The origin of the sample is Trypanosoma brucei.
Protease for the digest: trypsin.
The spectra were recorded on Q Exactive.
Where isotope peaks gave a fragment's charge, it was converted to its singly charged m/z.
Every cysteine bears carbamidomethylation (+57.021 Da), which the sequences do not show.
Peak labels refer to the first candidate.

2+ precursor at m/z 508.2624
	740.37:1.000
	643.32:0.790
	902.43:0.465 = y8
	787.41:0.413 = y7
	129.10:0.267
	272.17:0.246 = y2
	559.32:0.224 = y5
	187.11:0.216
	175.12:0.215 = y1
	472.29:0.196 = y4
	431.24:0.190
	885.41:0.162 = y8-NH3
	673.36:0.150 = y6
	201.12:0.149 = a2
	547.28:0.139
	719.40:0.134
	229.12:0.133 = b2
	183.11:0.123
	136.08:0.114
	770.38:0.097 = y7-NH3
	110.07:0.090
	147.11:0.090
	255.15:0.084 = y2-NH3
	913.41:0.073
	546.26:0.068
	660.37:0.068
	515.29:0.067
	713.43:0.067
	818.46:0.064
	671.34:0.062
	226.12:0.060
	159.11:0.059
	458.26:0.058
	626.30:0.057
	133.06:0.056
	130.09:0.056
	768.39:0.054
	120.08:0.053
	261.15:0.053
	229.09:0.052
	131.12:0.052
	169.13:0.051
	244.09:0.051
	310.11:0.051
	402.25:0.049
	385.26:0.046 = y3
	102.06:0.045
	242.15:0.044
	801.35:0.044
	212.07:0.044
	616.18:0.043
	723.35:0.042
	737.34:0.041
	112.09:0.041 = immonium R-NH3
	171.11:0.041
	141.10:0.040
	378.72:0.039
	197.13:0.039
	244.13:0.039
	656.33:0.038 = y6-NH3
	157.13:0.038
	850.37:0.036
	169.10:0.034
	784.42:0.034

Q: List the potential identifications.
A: IDNNSSLPR
Conf.: firm, 99%
Alternatives: n/a

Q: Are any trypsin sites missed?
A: Count: 0.